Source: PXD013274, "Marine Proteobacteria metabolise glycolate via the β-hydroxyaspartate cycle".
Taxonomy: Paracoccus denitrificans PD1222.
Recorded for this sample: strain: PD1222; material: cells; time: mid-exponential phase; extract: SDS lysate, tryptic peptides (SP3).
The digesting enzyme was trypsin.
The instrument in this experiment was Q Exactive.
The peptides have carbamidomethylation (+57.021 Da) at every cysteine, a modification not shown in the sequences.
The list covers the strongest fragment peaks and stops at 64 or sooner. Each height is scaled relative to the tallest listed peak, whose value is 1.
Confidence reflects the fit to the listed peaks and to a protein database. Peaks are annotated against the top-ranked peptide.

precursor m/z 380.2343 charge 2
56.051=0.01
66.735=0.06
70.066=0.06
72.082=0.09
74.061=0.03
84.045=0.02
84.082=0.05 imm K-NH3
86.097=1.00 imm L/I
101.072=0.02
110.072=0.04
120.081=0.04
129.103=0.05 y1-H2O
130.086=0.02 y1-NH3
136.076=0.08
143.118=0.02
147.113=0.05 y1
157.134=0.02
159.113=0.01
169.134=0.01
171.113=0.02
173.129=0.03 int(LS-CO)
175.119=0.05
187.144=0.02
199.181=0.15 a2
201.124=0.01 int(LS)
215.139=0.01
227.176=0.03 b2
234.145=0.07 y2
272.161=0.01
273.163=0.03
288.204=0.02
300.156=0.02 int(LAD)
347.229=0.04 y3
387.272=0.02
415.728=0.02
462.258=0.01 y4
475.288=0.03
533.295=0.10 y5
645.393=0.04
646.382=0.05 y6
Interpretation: LLADLSK, secure, 99%
Chemical formula: C34H62N8O11
Precursor error: +0.3 ppm
Intensity explained: 68%
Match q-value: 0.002
Species: Paracoccus denitrificans
Neutral mass: 758.454 Da